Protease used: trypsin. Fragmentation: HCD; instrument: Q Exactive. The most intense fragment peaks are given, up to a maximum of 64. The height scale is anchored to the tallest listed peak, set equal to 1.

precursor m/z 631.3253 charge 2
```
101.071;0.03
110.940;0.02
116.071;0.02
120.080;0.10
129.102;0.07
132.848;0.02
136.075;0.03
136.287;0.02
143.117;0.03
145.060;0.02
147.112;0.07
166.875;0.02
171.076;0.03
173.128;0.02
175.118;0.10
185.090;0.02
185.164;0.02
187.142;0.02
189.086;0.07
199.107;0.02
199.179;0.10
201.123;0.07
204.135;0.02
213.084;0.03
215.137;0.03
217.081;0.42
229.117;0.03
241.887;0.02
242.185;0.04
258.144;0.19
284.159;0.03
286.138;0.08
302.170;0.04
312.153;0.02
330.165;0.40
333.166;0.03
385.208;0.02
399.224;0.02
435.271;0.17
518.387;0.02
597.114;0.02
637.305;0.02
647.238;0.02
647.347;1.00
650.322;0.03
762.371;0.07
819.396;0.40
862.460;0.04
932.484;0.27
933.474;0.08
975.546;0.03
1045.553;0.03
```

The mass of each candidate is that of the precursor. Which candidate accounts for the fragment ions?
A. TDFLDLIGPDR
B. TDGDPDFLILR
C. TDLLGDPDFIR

It's C: TDLLGDPDFIR. Matched b and y ions by option: 3 for A, 3 for B and 9 for C.

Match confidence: secure
Peak annotations: 120.080 = F immonium, 175.118 = y1, 185.090 = internal-DP-CO, 189.086 = a2, 201.123 = internal-DL-CO, 213.084 = internal-DP, 217.081 = b2, 229.117 = internal-DL, 286.138 = internal-LGD, 302.170 = a3, 312.153 = b3-H2O, 330.165 = b3, 399.224 = internal-DLLG, 435.271 = y3, 647.347 = y5, 762.371 = y6, 819.396 = y7, 932.484 = y8, 1045.553 = y9